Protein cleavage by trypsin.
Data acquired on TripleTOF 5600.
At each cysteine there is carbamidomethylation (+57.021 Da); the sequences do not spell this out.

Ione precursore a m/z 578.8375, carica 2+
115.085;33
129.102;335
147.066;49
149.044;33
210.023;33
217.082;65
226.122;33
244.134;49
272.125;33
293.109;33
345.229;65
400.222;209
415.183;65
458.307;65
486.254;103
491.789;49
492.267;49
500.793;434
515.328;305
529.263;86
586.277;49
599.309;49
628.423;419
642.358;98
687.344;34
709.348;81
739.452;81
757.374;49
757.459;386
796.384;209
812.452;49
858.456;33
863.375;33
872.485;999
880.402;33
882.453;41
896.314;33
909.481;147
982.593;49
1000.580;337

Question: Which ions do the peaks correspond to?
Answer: [(872.485, "y8"), (500.793, "y9^2+"), (628.423, "y6"), (757.459, "y7"), (1000.580, "y9"), (129.102, "a2"), (515.328, "y5"), (400.222, "b4"), (486.254, "int KDEI"), (642.358, "b6"), (529.263, "b5"), (739.452, "y7-H2O"), (345.229, "y3"), (415.183, "int DEIG"), (458.307, "y4"), (491.789, "b10^2+"), (812.452, "b8")]

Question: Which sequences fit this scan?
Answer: GVKDEIGLVAR 0.99